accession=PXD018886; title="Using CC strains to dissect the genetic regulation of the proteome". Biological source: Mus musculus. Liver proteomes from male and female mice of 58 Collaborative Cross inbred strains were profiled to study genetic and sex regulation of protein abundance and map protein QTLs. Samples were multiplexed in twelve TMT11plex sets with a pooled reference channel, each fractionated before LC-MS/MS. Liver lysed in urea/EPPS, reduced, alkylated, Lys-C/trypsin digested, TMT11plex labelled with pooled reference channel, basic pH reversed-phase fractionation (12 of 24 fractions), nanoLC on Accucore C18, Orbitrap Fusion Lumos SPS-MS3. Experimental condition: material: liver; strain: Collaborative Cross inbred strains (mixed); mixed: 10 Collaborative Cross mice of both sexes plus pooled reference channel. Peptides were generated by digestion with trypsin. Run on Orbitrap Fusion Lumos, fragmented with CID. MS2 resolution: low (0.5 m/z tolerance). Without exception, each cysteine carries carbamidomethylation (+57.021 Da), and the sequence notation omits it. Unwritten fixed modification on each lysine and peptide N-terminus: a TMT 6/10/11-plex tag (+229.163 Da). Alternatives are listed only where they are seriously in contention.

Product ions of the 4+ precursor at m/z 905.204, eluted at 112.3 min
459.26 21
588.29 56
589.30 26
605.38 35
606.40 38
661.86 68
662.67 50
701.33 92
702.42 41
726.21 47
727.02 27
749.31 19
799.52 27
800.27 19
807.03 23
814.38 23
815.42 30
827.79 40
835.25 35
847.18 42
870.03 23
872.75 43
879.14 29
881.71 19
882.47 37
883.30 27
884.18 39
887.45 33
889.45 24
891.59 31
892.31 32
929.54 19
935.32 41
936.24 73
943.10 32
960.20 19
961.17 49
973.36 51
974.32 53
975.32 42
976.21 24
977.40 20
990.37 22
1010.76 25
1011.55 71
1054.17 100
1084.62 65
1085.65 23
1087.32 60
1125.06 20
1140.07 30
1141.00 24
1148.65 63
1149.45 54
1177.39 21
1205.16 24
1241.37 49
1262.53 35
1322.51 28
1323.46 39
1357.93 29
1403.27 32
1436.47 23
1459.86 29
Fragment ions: 459.26 y4, 588.29 y5 +E, 701.33 y6 +I, 814.38 y7 +I, 974.32 y8 +C, 749.31 b5, 605.38 b9++, 661.86 b10++ +I, 799.52 b12++ +QF, 891.59 b14++ +AL, 960.20 b15++ +H, 935.32 b7 or b22+++, 1010.76 y17++ or b24+++, 1322.51 b10 or b21++, 589.30 y5 M+1, 702.42 y6 M+1, 975.32 y8 M+1
What it could be:
  HLGIVGECNIQFALHPTSM(+15.99)EYCIIEVNAR isolated at M+1 | 90%
Intensity explained: 27%; Cleavages seen: 11 of 28; Residues the ladder does not order: H1-V5, G6-N9, Q11-F12, A13-L14, P16-Y21, V26-R29